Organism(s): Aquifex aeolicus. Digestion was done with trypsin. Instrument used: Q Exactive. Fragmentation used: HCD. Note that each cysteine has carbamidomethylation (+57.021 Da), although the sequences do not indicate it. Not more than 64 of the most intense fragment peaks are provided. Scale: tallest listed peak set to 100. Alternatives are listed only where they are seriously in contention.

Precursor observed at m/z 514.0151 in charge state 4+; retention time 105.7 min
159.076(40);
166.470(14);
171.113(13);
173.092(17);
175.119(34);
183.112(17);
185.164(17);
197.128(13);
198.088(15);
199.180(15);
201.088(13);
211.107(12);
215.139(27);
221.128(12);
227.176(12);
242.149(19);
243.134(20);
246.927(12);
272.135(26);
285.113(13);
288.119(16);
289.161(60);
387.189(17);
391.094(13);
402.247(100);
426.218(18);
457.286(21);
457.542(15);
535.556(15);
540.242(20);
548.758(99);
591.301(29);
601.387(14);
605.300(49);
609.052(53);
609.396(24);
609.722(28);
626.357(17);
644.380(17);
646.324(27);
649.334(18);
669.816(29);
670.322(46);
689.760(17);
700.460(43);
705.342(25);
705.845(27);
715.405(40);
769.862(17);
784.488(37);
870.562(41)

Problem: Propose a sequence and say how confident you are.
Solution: KELEDVHMNIEAELINR [confident]

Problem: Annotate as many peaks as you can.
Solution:
int. EA-CO: 173.092
y1: 175.119
int. LI-CO: 199.180
int. EA: 201.088
int. EL-CO: 215.139
int. LI: 227.176
int. EL: 243.134
y2-NH3: 272.135
y2: 289.161
y3: 402.247
b7^2: 426.218
b9-NH3^2: 540.242
b9^2: 548.758
b10^2: 605.300
y5-H2O: 626.357
y5: 644.380
b11^2: 669.816
b11^2 iso1: 670.322
b12^2: 705.342
b12^2 iso1: 705.845
y6: 715.405
b13^2: 769.862

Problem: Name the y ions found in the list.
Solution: y1, y2, y3, y5 and y6.

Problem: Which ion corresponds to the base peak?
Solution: m/z 402.247 is y3: the last 3 residues (INR), charge 1+.

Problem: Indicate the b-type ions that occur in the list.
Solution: b7, b9, b10, b11, b12 and b13.